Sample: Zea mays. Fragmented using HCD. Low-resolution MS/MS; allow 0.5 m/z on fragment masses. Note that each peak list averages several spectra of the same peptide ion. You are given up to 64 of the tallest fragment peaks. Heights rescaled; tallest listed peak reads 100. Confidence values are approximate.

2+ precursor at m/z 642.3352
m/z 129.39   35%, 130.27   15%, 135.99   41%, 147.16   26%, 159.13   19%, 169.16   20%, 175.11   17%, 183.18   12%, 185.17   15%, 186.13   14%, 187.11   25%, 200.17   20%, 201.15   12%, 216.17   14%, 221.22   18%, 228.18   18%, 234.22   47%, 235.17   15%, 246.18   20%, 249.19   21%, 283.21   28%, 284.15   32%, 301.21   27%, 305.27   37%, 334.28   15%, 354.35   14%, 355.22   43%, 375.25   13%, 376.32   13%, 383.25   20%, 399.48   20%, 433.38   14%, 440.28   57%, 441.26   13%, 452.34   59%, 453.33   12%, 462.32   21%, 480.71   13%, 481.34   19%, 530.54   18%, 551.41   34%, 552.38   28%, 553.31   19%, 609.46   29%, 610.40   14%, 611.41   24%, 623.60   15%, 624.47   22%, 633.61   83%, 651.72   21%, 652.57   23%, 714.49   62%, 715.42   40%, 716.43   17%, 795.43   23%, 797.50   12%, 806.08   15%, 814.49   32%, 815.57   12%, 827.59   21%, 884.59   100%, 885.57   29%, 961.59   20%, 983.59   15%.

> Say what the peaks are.
y1 +K at 147.16, y2 +S at 234.22, y3 +A at 305.27, y4 +F at 452.34, y5 +V at 551.41, y6 +Y at 714.49, y7 +L at 827.59, y8 +G at 884.59, y9 +V at 983.59, b2 +QG at 186.13, b3 +D at 301.21, y2-H2O at 216.17, b2-NH3 at 169.16, b3-H2O at 283.21, b3-NH3 at 284.15, b4-NH3 at 383.25, b5-NH3 at 440.28, b8-H2O at 814.49, b9-H2O at 961.59, parent-H2O²⁺ at 633.61, immonium Y at 135.99, b5-NH3 13C at 441.26, y4 13C at 453.33, b8-H2O 13C at 815.57, y8 13C at 885.57

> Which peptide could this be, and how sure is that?
QGDVGLYVFASK (prob. 99%)